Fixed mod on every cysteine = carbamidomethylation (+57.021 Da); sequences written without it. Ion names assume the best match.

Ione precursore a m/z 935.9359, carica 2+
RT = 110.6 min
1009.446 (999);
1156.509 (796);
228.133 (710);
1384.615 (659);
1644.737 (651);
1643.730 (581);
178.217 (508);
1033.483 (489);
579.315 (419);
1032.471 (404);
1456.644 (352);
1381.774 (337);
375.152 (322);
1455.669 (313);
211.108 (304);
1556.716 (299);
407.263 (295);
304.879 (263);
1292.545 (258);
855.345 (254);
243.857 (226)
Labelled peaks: 407.26 is y3 +LFK; 579.32 is y5 +GD; 1009.45 is y9; 1156.51 is y10 +F; 1384.62 is y12 +DI; 1455.67 is y13 +A; 1556.72 is y14 +T; 1643.73 is y15 +S; 228.13 is b2 +VQ; 1292.55 is b12; 211.11 is b2-NH3; 375.15 is internal STAD; 1644.74 is y15 isotope
Leading candidate: VQSTADIFGDEEGDLFK
Probability correct: 0.99
PTMs: none | Formula: C82H123N19O31 | Calculated monoisotopic mass: 1869.8632 Da | Explained intensity: 70% | Bond coverage: 8 of 16

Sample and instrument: The sample was sourced from Homo sapiens. Conditions of this sample: material: retinal pigment epithelium, organelle-enriched fraction; clinical group: no AMD (Minnesota Grading System stage 1). Digestion protease: trypsin. For these measurements the instrument was Orbitrap Fusion Lumos.